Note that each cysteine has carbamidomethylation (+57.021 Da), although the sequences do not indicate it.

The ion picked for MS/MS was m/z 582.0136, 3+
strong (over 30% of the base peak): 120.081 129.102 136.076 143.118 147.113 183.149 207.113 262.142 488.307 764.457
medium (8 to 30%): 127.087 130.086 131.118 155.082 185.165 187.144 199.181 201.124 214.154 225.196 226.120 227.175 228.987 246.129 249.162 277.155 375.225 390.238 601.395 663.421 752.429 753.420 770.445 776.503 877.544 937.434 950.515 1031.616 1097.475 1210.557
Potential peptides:
1. QIKETLGPIYLLLDK 0.99
Formula: C82H138N18O23
Calculated monoisotopic mass: 1743.0182 Da
Mass error: +0.4 ppm
Observed mass: 1743.019 Da
Matched peaks: y1-18 = 129.102, y1-17 = 130.086, immonium Y = 136.076, y1 = 147.113, a2 = 214.154, y2 = 262.142, y3 = 375.225, int(IYL) = 390.238, y4 = 488.307, y5 = 601.395, b7-18 = 752.429, b7-17 = 753.420, y6 = 764.457, b7 = 770.445, y7 = 877.544, y9 = 1031.616

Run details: Sample details: organism: Metallosphaera javensis; material: whole cells; treatment: none (host monoculture). The digestion used trypsin. Acquired on Orbitrap Exploris 480 with HCD.